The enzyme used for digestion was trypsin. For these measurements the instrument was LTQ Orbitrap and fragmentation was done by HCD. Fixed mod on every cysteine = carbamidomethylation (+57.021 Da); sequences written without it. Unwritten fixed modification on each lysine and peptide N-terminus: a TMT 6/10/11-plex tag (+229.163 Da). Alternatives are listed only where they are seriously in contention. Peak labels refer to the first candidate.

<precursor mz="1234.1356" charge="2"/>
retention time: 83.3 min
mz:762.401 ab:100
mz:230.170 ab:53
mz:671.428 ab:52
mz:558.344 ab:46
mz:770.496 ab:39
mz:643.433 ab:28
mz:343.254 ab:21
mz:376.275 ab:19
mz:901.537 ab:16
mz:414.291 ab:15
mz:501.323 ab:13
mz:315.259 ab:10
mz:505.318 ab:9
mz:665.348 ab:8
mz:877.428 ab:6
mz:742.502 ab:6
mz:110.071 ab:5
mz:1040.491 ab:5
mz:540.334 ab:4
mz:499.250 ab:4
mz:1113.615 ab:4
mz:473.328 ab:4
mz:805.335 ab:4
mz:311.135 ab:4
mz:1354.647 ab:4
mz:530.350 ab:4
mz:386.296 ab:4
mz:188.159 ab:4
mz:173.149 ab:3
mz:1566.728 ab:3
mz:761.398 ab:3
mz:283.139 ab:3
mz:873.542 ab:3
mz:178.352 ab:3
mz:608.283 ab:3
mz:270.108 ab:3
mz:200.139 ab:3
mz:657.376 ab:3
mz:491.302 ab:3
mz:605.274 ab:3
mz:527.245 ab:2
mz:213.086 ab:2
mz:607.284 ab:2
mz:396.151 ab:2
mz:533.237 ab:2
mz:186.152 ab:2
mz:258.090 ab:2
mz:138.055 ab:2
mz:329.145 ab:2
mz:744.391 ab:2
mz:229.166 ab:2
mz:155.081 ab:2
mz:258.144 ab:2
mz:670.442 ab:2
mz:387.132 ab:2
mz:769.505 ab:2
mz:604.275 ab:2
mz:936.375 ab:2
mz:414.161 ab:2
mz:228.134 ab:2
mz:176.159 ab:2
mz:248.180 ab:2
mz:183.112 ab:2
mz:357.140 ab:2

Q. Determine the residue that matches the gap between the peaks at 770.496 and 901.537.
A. A gap of 131.041 fits methionine (M), residue mass 131.040.

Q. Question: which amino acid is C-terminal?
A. K (lysine).

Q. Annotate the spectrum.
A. y1 = 376.275, y2 = 505.318, y3 = 665.348, y4 = 762.401, y5 = 877.428, y6 = 1040.491, y10 = 1354.647, y12 = 1566.728, b1 = 343.254, b2 = 414.291, b3 = 501.323, b4 = 558.344, b5 = 671.428, b6 = 770.496, b7 = 901.537, b9 = 1113.615, y4-H2O = 744.391, b4-H2O = 540.334, a1 = 315.259, a2 = 386.296, a3 = 473.328, a4 = 530.350, a5 = 643.433, a6 = 742.502, a7 = 873.542, int(PD) = 213.086, int(PC) = 258.090, int(SGI) = 258.144, int(PDG) = 270.108, int(PDGS) = 357.140, int(PCE) = 387.132, int(PDGSG) = 414.161, int(PDGSGI) = 527.245, intact tag = 230.170

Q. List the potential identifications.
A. LASGIVMPDGSGIYDPCEK
Confidence: 0.99
Other candidates: none close

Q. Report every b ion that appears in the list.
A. b1, b2, b3, b4, b5, b6, b7 and b9.